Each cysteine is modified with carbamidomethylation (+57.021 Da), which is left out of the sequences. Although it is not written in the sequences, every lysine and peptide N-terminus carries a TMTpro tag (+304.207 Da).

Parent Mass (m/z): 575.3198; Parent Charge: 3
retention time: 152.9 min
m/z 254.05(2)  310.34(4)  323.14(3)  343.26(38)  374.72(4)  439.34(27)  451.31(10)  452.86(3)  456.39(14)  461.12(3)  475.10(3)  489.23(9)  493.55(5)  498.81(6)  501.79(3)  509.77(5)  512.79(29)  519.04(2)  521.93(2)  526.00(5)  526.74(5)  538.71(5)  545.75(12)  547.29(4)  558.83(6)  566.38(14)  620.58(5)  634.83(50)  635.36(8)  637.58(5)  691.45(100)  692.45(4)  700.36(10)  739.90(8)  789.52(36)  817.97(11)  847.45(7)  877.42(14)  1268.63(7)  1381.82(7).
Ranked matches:
1) LAMQEFMILPVGA [0.99]
Mods: only the fixed ones
Elemental formula: C73[13C]7H131N15[15N]2O20S2
Monoisotopic mass: 1722.9373 Da
Backbone bonds with an ion: 9 of 12
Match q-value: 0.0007
Measured neutral mass: 1722.938 Da
Marked peaks: y4 = 343.26, b5(2+) = 439.34, y5 = 456.39, b2 = 489.23, b6(2+) = 512.79, b3 = 620.58, b8(2+) = 634.83, b9(2+) = 691.45, y7 = 700.36, b10(2+) = 739.90, b11(2+) = 789.52, b12(2+) = 817.97, y8 = 847.45, b5 = 877.42, b8 = 1268.63, b9 = 1381.82

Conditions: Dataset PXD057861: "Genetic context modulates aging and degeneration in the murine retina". The material is from Mus musculus. Sample conditions: material: retina; mixed conditions: nine mouse strains at 4, 12 and 18 months, both sexes, plus pooled carrier channel. The proteins were cleaved with trypsin. Precursors were fragmented using CID; instrument: Orbitrap Eclipse. Expect fragment mass errors of up to 0.5 m/z.